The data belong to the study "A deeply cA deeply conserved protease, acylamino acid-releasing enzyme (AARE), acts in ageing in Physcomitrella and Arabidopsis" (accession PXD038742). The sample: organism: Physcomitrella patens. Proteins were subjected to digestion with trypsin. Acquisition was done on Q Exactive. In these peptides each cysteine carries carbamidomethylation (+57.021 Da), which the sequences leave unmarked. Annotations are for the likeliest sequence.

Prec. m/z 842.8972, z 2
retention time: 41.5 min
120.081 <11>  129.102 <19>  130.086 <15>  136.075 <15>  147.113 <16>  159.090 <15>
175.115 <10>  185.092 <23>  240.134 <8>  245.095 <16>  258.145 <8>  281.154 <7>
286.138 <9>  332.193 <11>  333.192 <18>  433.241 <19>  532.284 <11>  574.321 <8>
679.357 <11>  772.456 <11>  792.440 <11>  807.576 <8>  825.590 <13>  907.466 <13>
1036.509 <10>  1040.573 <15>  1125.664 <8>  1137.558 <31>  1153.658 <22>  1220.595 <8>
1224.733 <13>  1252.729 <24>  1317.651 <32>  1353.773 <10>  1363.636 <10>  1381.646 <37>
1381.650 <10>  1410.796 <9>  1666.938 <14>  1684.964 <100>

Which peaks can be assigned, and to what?
120.081 (imm F), 129.102 (y1-H2O), 130.086 (y1-NH3), 147.113 (y1), 159.090 (imm W), 185.092 (b2-H2O), 286.138 (b3-H2O), 333.192 (y2), 532.284 (y4), 679.357 (y5), 792.440 (y6), 907.466 (y7), 1036.509 (y8), 1137.558 (y9), 1220.595 (y10-CH4SO), 1317.651 (y11-CH4SO), 1363.636 (y11-H2O), 1381.646 (y11)

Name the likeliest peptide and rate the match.
TTTPM(+15.99)TEDLFAQWK
Confidence in the match: confident
Probable co-eluting peptide: ALEGTIRDIALVTGQK, 2+, precursor 842.99. Ions: 332.193 (y3), 433.241 (y4), 1040.573 (b10), 1153.658 (b11), 1252.729 (b12), 1353.773 (b13), 1410.796 (b14)